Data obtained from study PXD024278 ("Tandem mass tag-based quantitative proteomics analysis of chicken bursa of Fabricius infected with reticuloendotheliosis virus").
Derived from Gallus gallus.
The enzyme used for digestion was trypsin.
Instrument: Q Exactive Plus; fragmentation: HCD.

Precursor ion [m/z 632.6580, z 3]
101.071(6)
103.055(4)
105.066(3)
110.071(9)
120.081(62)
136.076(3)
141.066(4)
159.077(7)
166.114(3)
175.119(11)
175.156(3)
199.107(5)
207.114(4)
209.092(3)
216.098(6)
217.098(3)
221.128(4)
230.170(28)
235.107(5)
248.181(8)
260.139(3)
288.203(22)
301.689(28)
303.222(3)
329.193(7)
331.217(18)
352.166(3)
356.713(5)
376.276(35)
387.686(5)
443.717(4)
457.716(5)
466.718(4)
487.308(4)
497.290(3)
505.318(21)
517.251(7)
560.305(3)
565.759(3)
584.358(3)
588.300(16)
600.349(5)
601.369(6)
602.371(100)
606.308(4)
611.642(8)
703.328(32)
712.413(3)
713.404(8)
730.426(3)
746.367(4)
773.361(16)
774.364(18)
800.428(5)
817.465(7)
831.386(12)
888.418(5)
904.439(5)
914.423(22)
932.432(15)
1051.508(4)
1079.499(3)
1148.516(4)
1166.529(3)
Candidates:
* (tmt)-TPC(cam)N(deam)AGTFSQPEK(tmt) (confident, 99%)
Monoisotopic mass: 1894.9501 Da | Error: +1.1 ppm | Intensity explained: 75% | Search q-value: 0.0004 | Neutral mass: 1894.952 Da | Residues the ladder does not order: P2-C3
Peaks accounted for:
* 602.37 = y(3)
* 120.08 = Imm-F
* 376.28 = y(1)
* 703.33 = b(4)
* 301.69 = y(3)(2+)
* 230.17 = whole tag
* 914.42 = b(7)-H2O
* 505.32 = y(2)
* 774.36 = b(5)
* 331.22 = b(1)
* 588.30 = b(3)
* 932.43 = b(7)
* 831.39 = b(6)
* 713.40 = y(4)-NH3
* 159.08 = internal GT
* 817.47 = y(5)
* 101.07 = Imm-Q
* 216.10 = internal SQ
* 235.11 = internal FS
* 356.71 = y(4)-H2O(2+)
* 800.43 = y(5)-NH3
* 904.44 = a(7)
* 487.31 = y(2)-H2O
* 141.07 = internal GT-H2O
* 207.11 = internal FS-CO
* 1148.52 = b(9)-H2O
* 1051.51 = a(8)
* 746.37 = a(5)
* 303.22 = a(1)
* 1079.50 = b(8)
* 712.41 = y(4)-H2O
* 560.31 = a(3)
* 730.43 = y(4)
* 1166.53 = b(9)
* 584.36 = y(3)-H2O
* 217.10 = internal FS-H2O